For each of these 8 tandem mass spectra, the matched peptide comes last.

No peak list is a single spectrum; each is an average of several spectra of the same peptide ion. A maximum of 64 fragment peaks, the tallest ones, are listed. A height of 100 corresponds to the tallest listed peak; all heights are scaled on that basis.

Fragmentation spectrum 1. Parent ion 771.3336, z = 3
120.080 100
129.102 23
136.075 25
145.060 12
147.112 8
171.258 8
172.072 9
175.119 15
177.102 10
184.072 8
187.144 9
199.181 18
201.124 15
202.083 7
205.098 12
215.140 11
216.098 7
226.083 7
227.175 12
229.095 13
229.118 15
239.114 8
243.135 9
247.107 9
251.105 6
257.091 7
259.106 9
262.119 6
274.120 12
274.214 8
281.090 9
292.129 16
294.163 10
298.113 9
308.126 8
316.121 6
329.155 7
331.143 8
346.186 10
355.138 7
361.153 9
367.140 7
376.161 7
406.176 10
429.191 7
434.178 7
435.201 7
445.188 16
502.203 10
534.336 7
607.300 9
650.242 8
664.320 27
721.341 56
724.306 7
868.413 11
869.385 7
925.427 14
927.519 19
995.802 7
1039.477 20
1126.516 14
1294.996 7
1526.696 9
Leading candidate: GGFGGGSGFGGGSGFSGGGFGGGGFGGGR
Chance of being right: 90%
PTMs: none
Calculated mass: 2310.9791 Da
Explained intensity: 48%
Bond coverage: 12 of 28
Identified fragments: 120.080 is imm. F, 721.341 is y(9), 664.320 is y(8), 1039.477 is y(13), 292.129 is int(SGF), 175.119 is y(1), 1126.516 is y(14), 925.427 is y(11), 229.095 is int(GGGG), 274.120 is int(SGF-18), 868.413 is y(10), 346.186 is y(4), 502.203 is b(7)-18, 259.106 is int(GGGS), 607.300 is y(7), 172.072 is int(GGG), 184.072 is int(GGS-18), 376.161 is b(5), 724.306 is b(9), 202.083 is int(GGS), 329.155 is y(4)-17, 262.119 is b(3)

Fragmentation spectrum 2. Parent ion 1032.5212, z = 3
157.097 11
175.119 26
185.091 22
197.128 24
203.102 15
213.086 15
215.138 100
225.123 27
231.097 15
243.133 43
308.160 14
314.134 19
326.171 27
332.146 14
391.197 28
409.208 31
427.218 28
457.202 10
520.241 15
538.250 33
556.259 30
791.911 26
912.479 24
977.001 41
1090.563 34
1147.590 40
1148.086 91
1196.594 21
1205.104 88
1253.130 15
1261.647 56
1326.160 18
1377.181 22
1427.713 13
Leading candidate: ELTTEIDNNIEQISSYKSEITELRRN
Chance of being right: 90%
PTMs: none
Calculated mass: 3094.5419 Da
Explained intensity: 77%
Bond coverage: 9 of 25
Identified fragments: 215.138 is a(2), 1148.086 is y(19)^2 isotope, 1205.104 is b(21)^2, 1261.647 is y(21)^2, 243.133 is b(2), 977.001 is y(16)^2, 1147.590 is y(19)^2, 1090.563 is y(18)^2, 556.259 is b(5)-18, 427.218 is b(4)-18, 326.171 is b(3)-18, 225.123 is b(2)-18, 791.911 is y(13)^2, 912.479 is y(15)^2, 185.091 is int(TT-18), 314.134 is int(TTE-18), 1326.160 is b(23)^2, 231.097 is int(TE), 203.102 is int(TT), 1253.130 is y(21)-17^2, 213.086 is int(TE-18), 332.146 is int(TTE), 457.202 is int(IDNN)

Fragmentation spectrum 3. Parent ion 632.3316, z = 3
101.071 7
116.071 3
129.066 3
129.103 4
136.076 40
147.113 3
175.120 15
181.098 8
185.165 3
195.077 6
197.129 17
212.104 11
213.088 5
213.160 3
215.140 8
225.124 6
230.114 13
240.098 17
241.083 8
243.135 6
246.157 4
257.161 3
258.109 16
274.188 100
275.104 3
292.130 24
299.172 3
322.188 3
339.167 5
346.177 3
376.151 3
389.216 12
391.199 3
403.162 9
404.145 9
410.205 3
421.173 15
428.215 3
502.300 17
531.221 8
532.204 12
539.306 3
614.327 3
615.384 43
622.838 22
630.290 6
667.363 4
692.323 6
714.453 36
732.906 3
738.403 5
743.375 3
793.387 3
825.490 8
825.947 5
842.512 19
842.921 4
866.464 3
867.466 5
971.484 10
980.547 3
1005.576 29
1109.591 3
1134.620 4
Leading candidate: RQM[Oxidation]SKDYQQVLLDVR
Chance of being right: 98%
PTMs: oxidation on M3
Calculated mass: 1893.9731 Da
Explained intensity: 49%
Bond coverage: 7 of 14
Identified fragments: 274.188 is y(2), 615.384 is y(5), 136.076 is imm. Y, 714.453 is y(6), 292.130 is int(YQ), 842.512 is y(7), 502.300 is y(4), 175.120 is y(1), 389.216 is y(3), 825.490 is y(7)-17, 101.071 is imm. Q, 185.165 is int(VL-28), 213.160 is int(VL), 257.161 is y(2)-17

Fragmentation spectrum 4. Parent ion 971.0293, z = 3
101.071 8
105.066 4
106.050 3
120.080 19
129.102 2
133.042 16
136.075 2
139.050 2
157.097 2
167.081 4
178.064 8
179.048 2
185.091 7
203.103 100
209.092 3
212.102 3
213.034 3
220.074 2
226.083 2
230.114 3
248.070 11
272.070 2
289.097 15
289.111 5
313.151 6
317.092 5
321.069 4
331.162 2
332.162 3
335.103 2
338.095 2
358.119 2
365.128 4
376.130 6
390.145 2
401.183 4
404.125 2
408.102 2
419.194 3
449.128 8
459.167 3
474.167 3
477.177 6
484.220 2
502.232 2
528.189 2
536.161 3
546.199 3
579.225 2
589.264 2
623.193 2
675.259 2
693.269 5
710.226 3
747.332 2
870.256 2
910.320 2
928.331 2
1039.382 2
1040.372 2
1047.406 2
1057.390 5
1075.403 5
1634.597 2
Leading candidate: SC[Carbamidomethyl]QTSFC[Carbamidomethyl]GFPSFSTSGTC[Carbamidomethyl]SSSC[Carbamidomethyl]C[Carbamidomethyl]QPS
Chance of being right: 90%
PTMs: carbamidomethylation on C2, carbamidomethylation on C7, carbamidomethylation on C18, carbamidomethylation on C22 and carbamidomethylation on C23
Calculated mass: 2910.0660 Da
Explained intensity: 79%
Bond coverage: 8 of 25
Identified fragments: 203.103 is y(2), 120.080 is imm. F, 133.042 is imm. C(cam), 289.097 is int(C[Carbamidomethyl]Q), 248.070 is b(2), 101.071 is imm. Q, 449.128 is int(C[Carbamidomethyl]C[Carbamidomethyl]Q), 185.091 is y(2)-18, 477.177 is b(4), 376.130 is b(3), 313.151 is y(3)-18, 1075.403 is b(9), 1057.390 is b(9)-18, 693.269 is b(6)-18, 317.092 is int(C[Carbamidomethyl]SS-18), 321.069 is int(C[Carbamidomethyl]C[Carbamidomethyl]), 365.128 is int(FC[Carbamidomethyl]G), 419.194 is int(PSFS), 459.167 is b(4)-18, 474.167 is y(4)-17, 536.161 is int(SC[Carbamidomethyl]C[Carbamidomethyl]Q), 106.050 is y(1), 230.114 is int(QT), 332.162 is int(FPS), 546.199 is b(5)-18, 212.102 is int(QT-18), 910.320 is b(8)-18, 358.119 is b(3)-18, 390.145 is int(C[Carbamidomethyl]QT), 335.103 is int(C[Carbamidomethyl]SS), 928.331 is b(8), 220.074 is a(2), 408.102 is int(SC[Carbamidomethyl]C[Carbamidomethyl]), 1634.597 is y(15)-18, 331.162 is y(3), 1047.406 is a(9)

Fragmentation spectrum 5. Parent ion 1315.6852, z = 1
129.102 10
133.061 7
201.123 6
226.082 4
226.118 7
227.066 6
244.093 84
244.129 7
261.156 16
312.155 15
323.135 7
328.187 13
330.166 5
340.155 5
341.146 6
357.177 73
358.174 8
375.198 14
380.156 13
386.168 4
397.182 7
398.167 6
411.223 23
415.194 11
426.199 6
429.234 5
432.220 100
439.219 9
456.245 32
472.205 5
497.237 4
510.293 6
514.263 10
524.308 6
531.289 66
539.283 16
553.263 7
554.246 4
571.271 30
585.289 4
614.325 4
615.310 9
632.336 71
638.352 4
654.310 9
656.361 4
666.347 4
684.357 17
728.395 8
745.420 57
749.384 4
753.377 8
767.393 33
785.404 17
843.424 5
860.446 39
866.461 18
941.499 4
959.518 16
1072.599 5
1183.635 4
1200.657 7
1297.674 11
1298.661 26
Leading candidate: DQIVDLTVGNNK
Chance of being right: 99%
PTMs: none
Calculated mass: 1314.6779 Da
Explained intensity: 80%
Bond coverage: 10 of 11
Identified fragments: 432.220 is y(4), 244.093 is b(2), 357.177 is b(3), 632.336 is y(6), 531.289 is y(5), 745.420 is y(7), 860.446 is y(8), 767.393 is b(7)-18, 456.245 is b(4), 571.271 is b(5), 1298.661 is precursor-17, 866.461 is b(8)-18, 785.404 is b(7), 684.357 is b(6), 959.518 is y(9), 261.156 is y(2), 312.155 is int(DLT-18), 375.198 is y(3), 328.187 is int(IVD), 1297.674 is precursor-18, 129.102 is y(1)-18, 615.310 is y(6)-17, 358.174 is b(3) isotope, 728.395 is y(7)-17, 1200.657 is y(11), 201.123 is int(TV), 429.234 is int(VDLT), 1072.599 is y(10), 843.424 is y(8)-17, 330.166 is int(DLT), 1183.635 is y(11)-17, 656.361 is a(6), 941.499 is b(9), 666.347 is b(6)-18, 614.325 is y(6)-18

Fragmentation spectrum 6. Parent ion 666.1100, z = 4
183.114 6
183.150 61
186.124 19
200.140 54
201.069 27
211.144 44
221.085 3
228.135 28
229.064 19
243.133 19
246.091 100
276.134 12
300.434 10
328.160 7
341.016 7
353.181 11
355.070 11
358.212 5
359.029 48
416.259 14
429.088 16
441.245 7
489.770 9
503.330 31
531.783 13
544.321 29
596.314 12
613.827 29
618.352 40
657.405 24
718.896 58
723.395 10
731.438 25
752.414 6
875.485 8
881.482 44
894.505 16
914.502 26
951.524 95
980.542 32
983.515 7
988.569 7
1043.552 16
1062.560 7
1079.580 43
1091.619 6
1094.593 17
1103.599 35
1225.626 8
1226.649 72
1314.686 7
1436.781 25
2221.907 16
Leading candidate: MNVGTRPINLEPIFQGYIDSLKR
Chance of being right: 90%
PTMs: none
Calculated mass: 2660.4108 Da
Explained intensity: 62%
Bond coverage: 10 of 22
Identified fragments: 246.091 is b(2), 951.524 is y(8), 1226.649 is y(10), 183.150 is int(PI-28), 718.896 is y(12)^2, 200.140 is y(3)-17^2, 211.144 is int(PI), 1079.580 is y(9), 618.352 is y(5), 503.330 is y(4), 613.827 is y(10)^2, 228.135 is int(IN), 1436.781 is y(12), 731.438 is y(6), 243.133 is int(LE), 229.064 is b(2)-17, 894.505 is y(7), 531.783 is y(9)-17^2, 276.134 is int(FQ), 1225.626 is b(11), 1062.560 is y(9)-17, 983.515 is b(9), 358.212 is int(PIF)

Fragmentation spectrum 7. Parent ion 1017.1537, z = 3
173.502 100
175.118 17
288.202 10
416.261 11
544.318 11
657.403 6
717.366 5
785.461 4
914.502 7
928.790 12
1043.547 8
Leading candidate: GNYC[Carbamidomethyl]NQLQQIQDQIGVM[Oxidation]EEQLQQIR
Chance of being right: 90%
PTMs: carbamidomethylation on C4 and oxidation on M17
Calculated mass: 3048.4393 Da
Explained intensity: 39%
Bond coverage: 8 of 24
Identified fragments: 175.118 is y(1), 544.318 is y(4), 416.261 is y(3), 288.202 is y(2), 1043.547 is y(8), 914.502 is y(7), 657.403 is y(5), 785.461 is y(6)

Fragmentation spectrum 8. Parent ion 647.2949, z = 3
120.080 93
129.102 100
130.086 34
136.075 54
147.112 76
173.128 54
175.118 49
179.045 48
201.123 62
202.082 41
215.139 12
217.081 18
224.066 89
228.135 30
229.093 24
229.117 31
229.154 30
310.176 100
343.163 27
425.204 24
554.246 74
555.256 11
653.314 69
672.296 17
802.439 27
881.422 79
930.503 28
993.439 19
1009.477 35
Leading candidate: QNSELNNMQDLVEDYK
Chance of being right: 90%
PTMs: none
Calculated mass: 1938.8629 Da
Explained intensity: 64%
Bond coverage: 7 of 15
Identified fragments: 129.102 is y(1)-18, 310.176 is y(2), 881.422 is y(7), 147.112 is y(1), 554.246 is y(4), 653.314 is y(5), 201.123 is int(DL-28), 136.075 is imm. Y, 202.082 is int(NS), 1009.477 is y(8), 130.086 is y(1)-17, 229.117 is int(DL), 228.135 is int(LN), 425.204 is y(3), 229.093 is int(NN), 217.081 is int(SE), 555.256 is y(4) isotope

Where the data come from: Origin (species): Homo sapiens. The spectra were recorded with HCD fragmentation.